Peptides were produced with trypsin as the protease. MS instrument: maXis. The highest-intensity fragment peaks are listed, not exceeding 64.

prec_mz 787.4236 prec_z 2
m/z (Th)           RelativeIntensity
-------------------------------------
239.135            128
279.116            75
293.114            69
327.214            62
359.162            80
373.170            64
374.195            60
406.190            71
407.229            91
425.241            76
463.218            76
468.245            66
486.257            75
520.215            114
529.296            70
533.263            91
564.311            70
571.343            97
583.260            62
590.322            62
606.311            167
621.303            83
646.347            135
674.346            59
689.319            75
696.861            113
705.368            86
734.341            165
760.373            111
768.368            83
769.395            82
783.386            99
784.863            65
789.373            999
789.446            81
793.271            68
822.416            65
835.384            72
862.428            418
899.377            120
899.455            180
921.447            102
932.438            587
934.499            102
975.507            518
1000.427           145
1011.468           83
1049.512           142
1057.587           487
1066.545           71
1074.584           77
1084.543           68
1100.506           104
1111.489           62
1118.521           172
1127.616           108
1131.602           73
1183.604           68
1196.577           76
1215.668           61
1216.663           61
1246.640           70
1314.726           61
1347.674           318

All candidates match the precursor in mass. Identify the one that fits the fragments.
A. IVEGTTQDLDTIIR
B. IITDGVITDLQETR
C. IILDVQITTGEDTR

Result: B, IITDGVITDLQETR. The matched b and y ions number 1 for A, 9 for B and 2 for C.

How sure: secure
Fragment ions: int(TDGV) 373.170, b4-H2O+ 425.241, y4+ 533.263, y5+ 646.347, y12++ 674.346, y7+ 862.428, y8+ 975.507, y9+ 1074.584, y10+ 1131.602, y11+ 1246.640, y12+ 1347.674